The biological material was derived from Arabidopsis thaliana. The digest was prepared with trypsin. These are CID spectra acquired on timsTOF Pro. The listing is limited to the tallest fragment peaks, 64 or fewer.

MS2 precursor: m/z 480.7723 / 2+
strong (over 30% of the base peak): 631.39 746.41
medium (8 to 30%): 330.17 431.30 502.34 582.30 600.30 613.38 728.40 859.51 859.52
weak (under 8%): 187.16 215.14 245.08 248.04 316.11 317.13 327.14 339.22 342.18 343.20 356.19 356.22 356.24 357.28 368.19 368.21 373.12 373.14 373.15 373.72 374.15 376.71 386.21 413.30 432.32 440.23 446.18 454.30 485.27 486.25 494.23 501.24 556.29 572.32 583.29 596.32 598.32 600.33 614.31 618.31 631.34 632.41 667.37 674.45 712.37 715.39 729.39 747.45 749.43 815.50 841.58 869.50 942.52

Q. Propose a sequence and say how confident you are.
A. TLDEAGKVK
Est. probability: 99%
Other contenders: none found

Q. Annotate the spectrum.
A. 215.14 (b2) | 245.08 (int DE) | 330.17 (b3) | 373.14 (int DEAG) | 386.21 (int EAGK) | 431.30 (y4) | 502.34 (y5) | 613.38 (y6-18) | 631.39 (y6) | 728.40 (y7-18) | 729.39 (y7-17) | 746.41 (y7) | 859.51 (y8)

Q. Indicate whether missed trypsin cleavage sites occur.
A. The chain stayed uncut after K7, which makes 1.

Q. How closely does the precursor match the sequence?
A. The error is +1.3 ppm, given a calculated m/z of 480.7717.